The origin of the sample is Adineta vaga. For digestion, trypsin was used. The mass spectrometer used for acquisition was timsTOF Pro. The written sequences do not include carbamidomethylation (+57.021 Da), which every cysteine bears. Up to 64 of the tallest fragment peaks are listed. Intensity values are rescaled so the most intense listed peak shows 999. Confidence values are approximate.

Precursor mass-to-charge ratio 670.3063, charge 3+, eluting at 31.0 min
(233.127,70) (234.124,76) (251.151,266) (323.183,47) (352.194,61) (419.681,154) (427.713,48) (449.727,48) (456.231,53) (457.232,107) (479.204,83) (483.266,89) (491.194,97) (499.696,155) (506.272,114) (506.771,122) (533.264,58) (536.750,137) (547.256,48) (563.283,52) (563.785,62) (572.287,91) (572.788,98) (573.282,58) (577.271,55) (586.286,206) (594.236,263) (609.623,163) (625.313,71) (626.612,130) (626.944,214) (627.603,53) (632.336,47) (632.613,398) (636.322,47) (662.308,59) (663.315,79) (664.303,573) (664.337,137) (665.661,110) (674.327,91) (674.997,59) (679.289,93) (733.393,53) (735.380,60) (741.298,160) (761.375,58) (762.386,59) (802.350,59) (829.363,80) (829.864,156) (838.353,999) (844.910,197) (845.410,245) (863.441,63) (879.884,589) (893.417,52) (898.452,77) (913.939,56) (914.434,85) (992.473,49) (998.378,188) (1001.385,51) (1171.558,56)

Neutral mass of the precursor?
Taking the proton mass 1.00728 off the m/z and then multiplying by 3 gives 2007.897 Da.

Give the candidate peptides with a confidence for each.
IHTGDKPYVCPFDGCSR - confident

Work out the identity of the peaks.
- b2, 251.151
- b3, 352.194
- y7^2+, 419.681
- y4, 479.204
- y8^2+, 499.696
- b9^2+, 506.272
- b9^2+ 13C, 506.771
- b10-H2O^2+, 577.271
- b10^2+, 586.286
- y5, 594.236
- y16^3+, 632.613
- p-H2O^3+, 664.303
- y11^2+, 679.289
- y6, 741.298
- y14^2+, 829.363
- y14^2+ 13C, 829.864
- y7, 838.353
- y15^2+, 879.884
- y8, 998.378
- b10, 1171.558